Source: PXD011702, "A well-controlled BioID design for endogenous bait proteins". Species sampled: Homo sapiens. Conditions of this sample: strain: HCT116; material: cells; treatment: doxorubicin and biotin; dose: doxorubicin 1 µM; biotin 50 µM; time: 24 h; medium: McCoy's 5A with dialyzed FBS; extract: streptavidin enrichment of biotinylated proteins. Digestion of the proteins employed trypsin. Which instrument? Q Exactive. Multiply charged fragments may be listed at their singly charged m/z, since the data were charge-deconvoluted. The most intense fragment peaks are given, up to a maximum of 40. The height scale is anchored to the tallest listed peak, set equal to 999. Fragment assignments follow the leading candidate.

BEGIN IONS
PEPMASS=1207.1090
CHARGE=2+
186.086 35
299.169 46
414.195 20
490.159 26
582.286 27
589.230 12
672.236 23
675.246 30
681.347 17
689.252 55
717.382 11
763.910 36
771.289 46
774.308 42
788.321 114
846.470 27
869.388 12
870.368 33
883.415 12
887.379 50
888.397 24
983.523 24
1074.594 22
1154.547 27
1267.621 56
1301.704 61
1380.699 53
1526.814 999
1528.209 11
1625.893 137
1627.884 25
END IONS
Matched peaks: y(8) 846.47, y(13) 1301.70, y(16) +PGA 1526.81, y(16)^2+ 763.91, y(17) +V 1625.89, b(2) +NA 186.09, b(3) +I 299.17, b(4) +D 414.20, b(7) +DGC 689.25, b(8) +V 788.32, b(9) +V 887.38, b(8)-17 771.29, b(9)-17 870.37
Sequence: NAIDDGCVVPGAGAVEVAMAEALIK (very likely, 90%)
Modified residues: none | Chemical formula: C103H173N27O35S2 | Theoretical neutral mass: 2412.2029 Da | Bond coverage: 8 of 24 | Protein's organism: Homo sapiens